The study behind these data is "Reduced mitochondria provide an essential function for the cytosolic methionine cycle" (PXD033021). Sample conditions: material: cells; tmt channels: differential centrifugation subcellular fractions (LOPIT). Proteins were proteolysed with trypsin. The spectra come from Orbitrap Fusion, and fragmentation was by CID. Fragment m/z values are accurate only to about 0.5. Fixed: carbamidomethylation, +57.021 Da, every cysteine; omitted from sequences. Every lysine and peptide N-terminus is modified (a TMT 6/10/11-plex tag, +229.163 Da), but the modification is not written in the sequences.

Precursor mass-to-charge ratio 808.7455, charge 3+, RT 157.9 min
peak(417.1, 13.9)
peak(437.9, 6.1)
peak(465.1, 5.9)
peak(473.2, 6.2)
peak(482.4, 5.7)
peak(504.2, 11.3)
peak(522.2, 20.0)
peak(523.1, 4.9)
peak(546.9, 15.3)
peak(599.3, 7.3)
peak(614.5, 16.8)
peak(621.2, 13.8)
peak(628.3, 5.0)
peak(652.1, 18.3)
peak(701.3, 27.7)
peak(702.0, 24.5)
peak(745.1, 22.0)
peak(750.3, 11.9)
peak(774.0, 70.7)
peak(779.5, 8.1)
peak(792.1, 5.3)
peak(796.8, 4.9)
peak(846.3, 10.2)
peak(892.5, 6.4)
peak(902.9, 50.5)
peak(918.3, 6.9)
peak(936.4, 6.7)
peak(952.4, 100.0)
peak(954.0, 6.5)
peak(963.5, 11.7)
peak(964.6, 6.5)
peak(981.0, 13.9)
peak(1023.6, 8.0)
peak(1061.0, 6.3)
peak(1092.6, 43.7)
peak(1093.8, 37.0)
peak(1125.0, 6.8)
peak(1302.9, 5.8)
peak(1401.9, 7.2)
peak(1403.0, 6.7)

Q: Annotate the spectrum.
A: 465.1: y4 | 504.2: y5-H2O | 522.2: y5 | 523.1: y5+i | 546.9: b8²⁺ | 621.2: y6 | 628.3: b4 | 652.1: b10²⁺ | 701.3: b11²⁺ | 745.1: b12²⁺ | 779.5: b13-H2O²⁺ | 846.3: b14²⁺ | 892.5: b6 | 902.9: b15²⁺ | 918.3: y9-H2O | 936.4: y9 | 952.4: b16²⁺ | 963.5: b7 | 964.6: b7+i | 981.0: b17²⁺ | 1023.6: y10 | 1092.6: b8 | 1093.8: b8+i | 1302.9: b10 | 1401.9: b11 | 1403.0: b11+i

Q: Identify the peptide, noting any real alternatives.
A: GILDYTAEPIVSSDIVGCQAS
Reliability: 0.99

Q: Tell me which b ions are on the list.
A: b4, b6, b7, b8, b10, b11, b12, b14, b15, b16 and b17.

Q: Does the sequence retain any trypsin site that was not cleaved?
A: It has none.